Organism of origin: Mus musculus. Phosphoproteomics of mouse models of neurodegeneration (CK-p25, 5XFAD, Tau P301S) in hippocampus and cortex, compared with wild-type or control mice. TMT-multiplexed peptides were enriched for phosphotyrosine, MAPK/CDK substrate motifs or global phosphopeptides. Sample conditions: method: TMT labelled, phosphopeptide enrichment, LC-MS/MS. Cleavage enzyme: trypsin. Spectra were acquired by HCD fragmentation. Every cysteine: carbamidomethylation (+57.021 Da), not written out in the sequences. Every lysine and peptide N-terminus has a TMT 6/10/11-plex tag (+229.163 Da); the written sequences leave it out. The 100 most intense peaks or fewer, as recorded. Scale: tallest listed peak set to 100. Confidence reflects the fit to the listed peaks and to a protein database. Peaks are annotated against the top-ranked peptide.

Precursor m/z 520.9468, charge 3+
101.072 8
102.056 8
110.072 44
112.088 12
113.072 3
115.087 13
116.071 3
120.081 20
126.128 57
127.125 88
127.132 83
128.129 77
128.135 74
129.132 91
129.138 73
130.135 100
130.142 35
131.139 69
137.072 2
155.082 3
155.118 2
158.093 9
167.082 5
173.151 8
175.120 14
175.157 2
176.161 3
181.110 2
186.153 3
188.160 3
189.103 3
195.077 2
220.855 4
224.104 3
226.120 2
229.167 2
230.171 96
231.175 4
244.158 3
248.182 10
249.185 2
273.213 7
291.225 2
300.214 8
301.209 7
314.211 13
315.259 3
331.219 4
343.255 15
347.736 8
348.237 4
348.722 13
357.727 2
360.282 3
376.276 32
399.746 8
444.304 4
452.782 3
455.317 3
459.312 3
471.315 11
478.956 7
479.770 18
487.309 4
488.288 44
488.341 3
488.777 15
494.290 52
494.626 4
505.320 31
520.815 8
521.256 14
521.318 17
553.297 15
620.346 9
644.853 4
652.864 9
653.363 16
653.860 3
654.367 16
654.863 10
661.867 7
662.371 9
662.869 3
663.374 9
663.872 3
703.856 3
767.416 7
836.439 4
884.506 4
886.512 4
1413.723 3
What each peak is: 376.276 (y1) | 505.320 (y2) | 620.346 (y3) | 767.416 (y4) | 343.255 (b1) | 471.315 (b2) | 314.211 (b3^2) | 487.309 (y2-H2O) | 244.158 (y2-H2O^2) | 836.439 (y5-H3PO4) | 348.722 (b4-H3PO4^2) | 479.770 (b6-H3PO4^2) | 315.259 (a1) | 488.288 (prec-H3PO4^3) | 101.072 (Imm-Q) | 102.056 (Imm-E) | 112.088 (Imm-R-NH3) | 120.081 (Imm-F) | 230.171 (whole tag) | 126.128 (reporter ion) | 127.125 (reporter ion) | 127.132 (reporter ion) | 128.129 (reporter ion) | 128.135 (reporter ion) | 129.132 (reporter ion) | 129.138 (reporter ion) | 130.135 (reporter ion) | 130.142 (reporter ion) | 131.139 (reporter ion) | 231.175 (whole tag iso1)
Rank 1: LQRS[Phospho]FDEK
How sure: very high
Formula: C60[13C]8H112N15[15N]2O22P
Theoretical neutral mass: 1559.8115 Da
Error: +4.6 ppm
Source protein: Leucine zipper putative tumor suppressor 1 (Lzts1, P60853)
Organism: Mus musculus
Neutral mass: 1559.819 Da
Residues the ladder does not order: none